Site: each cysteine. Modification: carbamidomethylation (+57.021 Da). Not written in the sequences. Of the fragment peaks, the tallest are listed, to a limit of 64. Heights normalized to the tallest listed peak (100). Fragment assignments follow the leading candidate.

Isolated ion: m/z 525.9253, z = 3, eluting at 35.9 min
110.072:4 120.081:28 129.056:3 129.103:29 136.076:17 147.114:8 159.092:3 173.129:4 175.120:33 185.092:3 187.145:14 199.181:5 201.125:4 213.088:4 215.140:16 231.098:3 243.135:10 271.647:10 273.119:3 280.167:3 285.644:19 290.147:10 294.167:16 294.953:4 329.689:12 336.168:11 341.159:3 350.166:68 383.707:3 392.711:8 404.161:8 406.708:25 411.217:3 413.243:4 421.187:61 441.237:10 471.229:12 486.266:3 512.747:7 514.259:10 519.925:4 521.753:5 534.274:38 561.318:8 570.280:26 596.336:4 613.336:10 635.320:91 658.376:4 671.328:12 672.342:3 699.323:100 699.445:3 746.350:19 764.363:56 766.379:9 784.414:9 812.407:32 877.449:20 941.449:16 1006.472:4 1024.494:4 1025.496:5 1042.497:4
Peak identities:
mz,ion
110.072,Imm-H
120.081,Imm-F
175.120,y1
187.145,int. TI-CO
213.088,int. ET-H2O
215.140,int. TI
231.098,int. ET
243.135,int. EL
273.119,y2-NH3
285.644,b4^2
290.147,y2
294.167,b2
341.159,b5-H2O^2
350.166,b5^2
404.161,y3-NH3
406.708,b6^2
413.243,a3
421.187,y3
441.237,b3
471.229,b7^2
512.747,b8-H2O^2
519.925,parent-H2O^3
521.753,b8^2
534.274,y4
570.280,b4
635.320,y5
671.328,a5
699.323,b5
746.350,y6-H2O
764.363,y6
784.414,a6
812.407,b6
877.449,y7
941.449,b7
1024.494,b8-H2O
1025.496,b8-H2O 13C
1042.497,b8
Interpretation: RHFEELETIMDR
Estimated probability: 99%
PTMs: none; Formula: C67H106N20O22S; Precursor error: +1.9 ppm; Residues the ladder does not order: R1-H2

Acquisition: The analysed material came from Homo sapiens. These are HCD spectra.